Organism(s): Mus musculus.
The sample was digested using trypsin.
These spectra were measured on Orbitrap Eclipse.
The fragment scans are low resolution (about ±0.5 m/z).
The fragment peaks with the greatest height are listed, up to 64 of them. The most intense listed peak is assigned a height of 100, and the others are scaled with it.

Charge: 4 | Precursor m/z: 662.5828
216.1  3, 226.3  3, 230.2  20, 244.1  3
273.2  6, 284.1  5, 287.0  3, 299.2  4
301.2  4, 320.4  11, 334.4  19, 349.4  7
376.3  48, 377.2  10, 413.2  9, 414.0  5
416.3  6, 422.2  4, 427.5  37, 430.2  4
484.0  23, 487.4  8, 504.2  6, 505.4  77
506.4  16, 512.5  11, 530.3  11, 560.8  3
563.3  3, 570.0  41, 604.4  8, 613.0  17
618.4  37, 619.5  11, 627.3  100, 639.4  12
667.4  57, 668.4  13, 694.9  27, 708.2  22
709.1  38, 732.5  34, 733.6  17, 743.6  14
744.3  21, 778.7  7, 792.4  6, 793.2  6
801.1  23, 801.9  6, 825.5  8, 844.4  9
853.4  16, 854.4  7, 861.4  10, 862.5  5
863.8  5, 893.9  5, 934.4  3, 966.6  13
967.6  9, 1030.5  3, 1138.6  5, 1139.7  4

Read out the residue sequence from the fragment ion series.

Charge 4+ and m/z 662.5828 put the neutral mass of the precursor at 2646.302 Da.

y series, C-terminal residue first, counted from water plus a proton (19.018):
y1 376.3: +357.3 = K(+229.16)
y2 505.4: +129.1 = E
y3 618.4: +113.0 = L/I
y4 732.5: +114.1 = N
y5 861.4: +128.9 = E
From the final y ion to the full peptide (MH+): 1785.9 = a gap of unknown composition

b series from the N-terminal end, starting value H+ (1.007):
b1 416.3: +415.3 = W with the terminal +229.16
b? 530.3: +114.0 = possibly N, or G + G
b? 667.4: +137.1 = H
b? 853.4: +186.0 = W
b? 966.6: +113.2 = L/I
b? 1138.6: +172.0 = a gap that may be A + T, or D + G (this step gives no order)

Joining the ladders at b 1138.6 and y 861.4: 648.3 = a gap of unknown composition

Sequence with mass gaps: [+229.1629]-W[gap 114.0]HWL[gap 172.0][gap 648.3]ENLEK[+229.1629]. Each L may be isoleucine.

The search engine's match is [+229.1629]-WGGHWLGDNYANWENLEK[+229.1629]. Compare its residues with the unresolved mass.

The gap of 114.0 is GG, calculated 114.043.
The gap of 172.0 is GD, calculated 172.048.
The gap of 648.3 is NYANW, calculated 648.266.
Total: 2646.302 Da calculated, 2646.302 Da from the precursor.

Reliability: 99%
Annotated peaks: 334.4 (b4++) | 376.3 (y1) | 377.2 (y1 M+1) | 416.3 (b1) | 427.5 (b5++) | 484.0 (b6++) | 487.4 (y2-H2O) | 505.4 (y2) | 506.4 (y2 M+1) | 512.5 (b7++) | 530.3 (b3) | 570.0 (b8++) | 618.4 (y3) | 619.5 (y3 M+1) | 627.3 (b9++) | 639.4 (a4) | 667.4 (b4) | 668.4 (b4 M+1) | 708.2 (b10++) | 732.5 (y4) | 733.6 (y4 M+1) | 744.3 (b11++) | 801.1 (b12++) | 825.5 (a5) | 844.4 (y5-NH3) | 853.4 (b5) | 854.4 (b5 M+1) | 861.4 (y5) | 862.5 (y5 M+1) | 893.9 (b13++) | 966.6 (b6) | 967.6 (b6 M+1) | 1030.5 (y6-NH3) | 1138.6 (b8) | 1139.7 (b8 M+1)